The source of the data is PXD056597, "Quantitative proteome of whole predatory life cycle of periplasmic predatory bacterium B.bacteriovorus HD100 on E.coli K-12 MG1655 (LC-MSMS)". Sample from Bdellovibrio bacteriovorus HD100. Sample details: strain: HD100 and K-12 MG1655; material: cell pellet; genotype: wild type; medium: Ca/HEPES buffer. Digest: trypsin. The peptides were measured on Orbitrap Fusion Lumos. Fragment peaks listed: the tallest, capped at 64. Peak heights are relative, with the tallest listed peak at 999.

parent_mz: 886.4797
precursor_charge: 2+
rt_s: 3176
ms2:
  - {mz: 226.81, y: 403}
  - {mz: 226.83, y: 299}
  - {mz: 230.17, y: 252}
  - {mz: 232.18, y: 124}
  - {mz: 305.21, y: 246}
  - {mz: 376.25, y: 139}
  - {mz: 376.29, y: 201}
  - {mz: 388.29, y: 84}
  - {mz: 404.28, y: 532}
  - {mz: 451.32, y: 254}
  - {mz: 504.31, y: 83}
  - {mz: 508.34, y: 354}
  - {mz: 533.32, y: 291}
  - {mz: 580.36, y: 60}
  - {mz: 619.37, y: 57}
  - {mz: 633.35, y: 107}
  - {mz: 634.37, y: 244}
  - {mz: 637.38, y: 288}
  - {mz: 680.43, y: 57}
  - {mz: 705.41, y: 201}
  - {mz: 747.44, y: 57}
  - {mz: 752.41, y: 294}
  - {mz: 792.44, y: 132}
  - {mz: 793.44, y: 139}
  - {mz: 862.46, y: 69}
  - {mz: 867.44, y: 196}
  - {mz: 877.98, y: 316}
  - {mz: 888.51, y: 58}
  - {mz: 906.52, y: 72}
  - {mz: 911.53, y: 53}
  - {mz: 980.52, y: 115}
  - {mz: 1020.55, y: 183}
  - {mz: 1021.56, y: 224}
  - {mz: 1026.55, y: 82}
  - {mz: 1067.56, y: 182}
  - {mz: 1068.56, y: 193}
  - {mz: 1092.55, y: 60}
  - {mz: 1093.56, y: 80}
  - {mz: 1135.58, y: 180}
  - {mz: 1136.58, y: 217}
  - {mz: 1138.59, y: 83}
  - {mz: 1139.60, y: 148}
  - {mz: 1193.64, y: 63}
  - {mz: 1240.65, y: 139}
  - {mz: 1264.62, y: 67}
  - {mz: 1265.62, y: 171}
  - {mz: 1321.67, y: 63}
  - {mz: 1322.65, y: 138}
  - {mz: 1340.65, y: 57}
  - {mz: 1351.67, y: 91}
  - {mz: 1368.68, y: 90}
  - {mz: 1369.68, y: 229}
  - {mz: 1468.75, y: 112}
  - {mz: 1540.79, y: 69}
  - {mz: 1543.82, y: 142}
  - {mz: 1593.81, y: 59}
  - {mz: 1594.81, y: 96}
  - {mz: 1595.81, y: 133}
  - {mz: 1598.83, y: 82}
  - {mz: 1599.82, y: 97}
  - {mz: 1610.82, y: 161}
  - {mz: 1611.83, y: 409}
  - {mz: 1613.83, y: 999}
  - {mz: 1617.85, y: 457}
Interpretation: [+304.2071]-VETASLDDEGK[+304.2071], 99%
Mods: a TMTpro tag on the N-terminus and a TMTpro tag on K11 | Molecular formula: C63[13C]14H128N14[15N]4O28 | Error: -2.7 ppm | Explained intensity: 46% | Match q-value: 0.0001 | Organism: Bdellovibrio bacteriovorus | Stretches of unproven order: none
Peak annotations:
305.21 cleaved tag
376.29 a1+
404.28 b1+
451.32 y1+
508.34 y2+
533.32 b2+
619.37 y3-H2O+
634.37 b3+
637.38 y3+
705.41 b4+
752.41 y4+
792.44 b5+
867.44 y5+
877.98 parent-NH3++
980.52 y6+
1020.55 b7+
1021.56 b7+ 13C
1067.56 y7+
1068.56 y7+ 13C
1135.58 b8+
1136.58 b8+ 13C
1138.59 y8+
1264.62 b9+
1351.67 y10-NH3+
1368.68 y10+